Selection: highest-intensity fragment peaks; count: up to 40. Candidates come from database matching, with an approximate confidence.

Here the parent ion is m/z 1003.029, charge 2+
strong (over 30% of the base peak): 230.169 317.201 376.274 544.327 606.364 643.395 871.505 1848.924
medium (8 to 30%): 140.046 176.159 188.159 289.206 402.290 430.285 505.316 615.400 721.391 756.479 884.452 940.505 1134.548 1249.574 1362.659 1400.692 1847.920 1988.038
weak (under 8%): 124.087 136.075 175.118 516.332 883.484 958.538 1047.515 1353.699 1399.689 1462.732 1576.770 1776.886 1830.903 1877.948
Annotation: {"376.274": "y1 +K[+229.1629]", "505.316": "y2 +E", "606.364": "y3 +T", "721.391": "y4 +D", "884.452": "y5 +Y", "1047.515": "y6 +Y", "1134.548": "y7 +S", "1249.574": "y8 +D", "1362.659": "y9 +L", "317.201": "b1 +[+229.1629]-S", "430.285": "b2 +L", "544.327": "b3 +N", "643.395": "b4 +V", "756.479": "b5 +L", "871.505": "b6 +D", "958.538": "b7 +S", "1399.689": "b10 +YYD", "289.206": "a1", "402.290": "a2", "516.332": "a3", "615.400": "a4", "136.075": "imm. Y", "230.169": "cleaved tag"}
Possible peptides:
1) [+229.1629]-SLNVLDSYYDTEK[+229.1629] - high
Chemical formula: C84[13C]8H143N17[15N]2O30
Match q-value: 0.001
Taxon: Nematostella vectensis
Specificity: one end was not made by the enzyme
Order not fixed by the main ion series: none

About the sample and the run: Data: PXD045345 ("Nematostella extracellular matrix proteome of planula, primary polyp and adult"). Organism: Nematostella vectensis. The proteins underwent trypsin digestion. These spectra were measured on Q Exactive.